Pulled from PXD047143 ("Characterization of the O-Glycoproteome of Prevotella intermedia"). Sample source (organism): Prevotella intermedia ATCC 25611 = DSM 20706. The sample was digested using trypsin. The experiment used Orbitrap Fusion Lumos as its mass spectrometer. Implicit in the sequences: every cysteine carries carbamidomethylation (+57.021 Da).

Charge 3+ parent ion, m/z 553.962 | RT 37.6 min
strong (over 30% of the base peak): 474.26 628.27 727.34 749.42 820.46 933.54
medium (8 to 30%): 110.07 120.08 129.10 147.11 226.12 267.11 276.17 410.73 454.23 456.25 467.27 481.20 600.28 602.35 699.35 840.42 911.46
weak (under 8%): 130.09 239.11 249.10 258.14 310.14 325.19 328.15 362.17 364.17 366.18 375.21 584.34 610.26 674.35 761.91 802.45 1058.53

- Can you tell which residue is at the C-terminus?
  That is lysine (K).

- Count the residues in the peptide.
  A total of 14 residues.

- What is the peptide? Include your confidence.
  HEVDFVLAFKPTEK
Chance of being right: 99%

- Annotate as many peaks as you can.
  110.07 [imm(H)], 120.08 [imm(F)], 129.10 [y1-H2O+], 130.09 [y1-NH3+], 147.11 [y1+], 239.11 [a2+], 249.10 [b2-H2O+], 258.14 [y2-H2O+], 267.11 [b2+], 276.17 [int FK], 310.14 [int PTE-H2O], 328.15 [int PTE], 362.17 [int VDF], 364.17 [b6++], 366.18 [b3+], 375.21 [y6++], 410.73 [y7++], 456.25 [y4-H2O+], 467.27 [y8++], 474.26 [y4+], 481.20 [b4+], 584.34 [y5-H2O+], 600.28 [a5+], 602.35 [y5+], 610.26 [b5-H2O+], 628.27 [b5+], 699.35 [a6+], 727.34 [b6+], 749.42 [y6+], 761.91 [y13++], 802.45 [y7-H2O+], 820.46 [y7+], 840.42 [b7+], 911.46 [b8+], 933.54 [y8+], 1058.53 [b9+]

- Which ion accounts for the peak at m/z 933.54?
  m/z 933.54 is due to y8+, that is, the last 8 residues (LAFKPTEK), charge 1+.

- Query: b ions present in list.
  b2, b3, b4, b5, b6, b7, b8 and b9.

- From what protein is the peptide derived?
  LysR family transcriptional regulator (CLI71_04070, A0A2A6EG94), residues 138 to 151 (other genes whose proteins hold it: 8).